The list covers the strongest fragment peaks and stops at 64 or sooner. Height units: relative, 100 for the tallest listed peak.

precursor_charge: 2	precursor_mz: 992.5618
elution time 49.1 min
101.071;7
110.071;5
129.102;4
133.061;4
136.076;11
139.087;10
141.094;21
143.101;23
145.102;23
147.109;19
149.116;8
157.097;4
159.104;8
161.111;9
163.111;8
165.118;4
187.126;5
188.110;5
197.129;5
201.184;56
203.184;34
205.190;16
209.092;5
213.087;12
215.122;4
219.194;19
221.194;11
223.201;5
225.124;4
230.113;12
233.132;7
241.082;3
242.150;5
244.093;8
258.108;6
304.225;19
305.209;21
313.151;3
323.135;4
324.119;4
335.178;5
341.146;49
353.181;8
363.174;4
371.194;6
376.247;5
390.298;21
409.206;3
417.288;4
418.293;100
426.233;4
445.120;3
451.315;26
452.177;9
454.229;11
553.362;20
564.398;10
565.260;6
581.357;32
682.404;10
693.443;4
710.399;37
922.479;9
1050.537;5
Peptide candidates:
* (+304.21)-LYEPDQLQELK(+304.21) 0.99
Elemental formula: C76[13C]14H146N20[15N]2O27
Precursor mass error: -2.4 ppm
Share of listed intensity explained: 46%
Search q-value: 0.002
Stretches of unproven order: P4-D5, L7-Q8
Matched peaks: 451.315 (y1+); 564.398 (y2+); 693.443 (y3+); 418.293 (b1+); 581.357 (b2+); 710.399 (b3+); 922.479 (b5+); 1050.537 (b6+); 390.298 (a1+); 553.362 (a2+); 682.404 (a3+); 341.146 (int PDQ); 353.181 (int LQE-H2O); 371.194 (int LQE); 454.229 (int PDQL); 101.071 (Imm-Q); 136.076 (Imm-Y); 305.209 (tag ion)

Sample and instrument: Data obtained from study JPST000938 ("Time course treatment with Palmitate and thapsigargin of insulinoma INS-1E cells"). The sample was sourced from Rattus rattus. Proteolysis was carried out with trypsin. The spectra come from LTQ Orbitrap Velos, and fragmentation was by HCD.